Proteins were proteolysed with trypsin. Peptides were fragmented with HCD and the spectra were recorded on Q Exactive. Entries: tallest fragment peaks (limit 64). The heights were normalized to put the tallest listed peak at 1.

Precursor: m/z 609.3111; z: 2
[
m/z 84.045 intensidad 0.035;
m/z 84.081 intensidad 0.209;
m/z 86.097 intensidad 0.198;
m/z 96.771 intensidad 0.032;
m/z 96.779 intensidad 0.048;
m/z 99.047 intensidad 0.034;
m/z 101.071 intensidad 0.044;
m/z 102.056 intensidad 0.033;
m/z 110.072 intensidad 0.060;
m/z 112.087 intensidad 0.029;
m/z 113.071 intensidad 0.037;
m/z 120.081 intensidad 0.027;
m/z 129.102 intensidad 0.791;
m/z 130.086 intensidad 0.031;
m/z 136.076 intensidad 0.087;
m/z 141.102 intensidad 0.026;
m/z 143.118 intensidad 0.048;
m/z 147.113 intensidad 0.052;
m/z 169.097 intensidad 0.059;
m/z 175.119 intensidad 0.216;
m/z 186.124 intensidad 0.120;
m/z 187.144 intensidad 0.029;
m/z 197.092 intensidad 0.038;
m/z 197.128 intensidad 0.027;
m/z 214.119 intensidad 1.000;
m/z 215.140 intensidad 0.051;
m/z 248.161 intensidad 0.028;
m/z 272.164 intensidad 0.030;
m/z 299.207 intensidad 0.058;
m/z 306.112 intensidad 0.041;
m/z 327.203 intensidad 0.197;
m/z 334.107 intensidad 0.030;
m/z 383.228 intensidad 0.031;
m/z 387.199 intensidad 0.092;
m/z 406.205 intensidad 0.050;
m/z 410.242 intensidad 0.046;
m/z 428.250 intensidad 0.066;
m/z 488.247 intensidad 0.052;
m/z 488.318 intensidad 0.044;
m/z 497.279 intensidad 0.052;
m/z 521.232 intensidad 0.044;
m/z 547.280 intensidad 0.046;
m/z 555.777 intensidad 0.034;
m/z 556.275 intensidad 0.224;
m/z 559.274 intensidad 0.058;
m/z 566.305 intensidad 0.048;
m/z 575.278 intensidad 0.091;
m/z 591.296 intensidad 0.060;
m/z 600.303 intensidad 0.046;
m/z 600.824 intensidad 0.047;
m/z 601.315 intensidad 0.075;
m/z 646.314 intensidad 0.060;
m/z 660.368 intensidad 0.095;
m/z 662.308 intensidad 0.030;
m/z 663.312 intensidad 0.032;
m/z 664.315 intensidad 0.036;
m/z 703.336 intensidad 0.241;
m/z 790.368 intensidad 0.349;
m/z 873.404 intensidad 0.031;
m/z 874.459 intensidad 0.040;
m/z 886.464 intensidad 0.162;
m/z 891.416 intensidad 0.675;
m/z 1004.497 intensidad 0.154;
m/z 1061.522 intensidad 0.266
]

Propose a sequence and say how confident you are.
{"[+57.0215]-VGITSGASTPDR": "85%"}

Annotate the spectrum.
imm L/I = 86.10 | imm R-NH3 = 112.09 | a1 = 129.10 | y1 = 175.12 | a2 = 186.12 | int. IT-CO = 187.14 | int. IT-H2O = 197.13 | b2 = 214.12 | int. IT = 215.14 | a3 = 299.21 | b3 = 327.20 | y3 = 387.20 | b4-H2O = 410.24 | b4 = 428.25 | y4 = 488.25 | y5 = 575.28 | prec-H2O++ = 600.30 | y6 = 646.31 | y7 = 703.34 | y8 = 790.37 | y9-H2O = 873.40 | y9 = 891.42 | y10 = 1004.50 | y11 = 1061.52

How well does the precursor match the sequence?
Calc. m/z 609.3097, error +2.4 ppm.

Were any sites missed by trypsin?
No site was missed.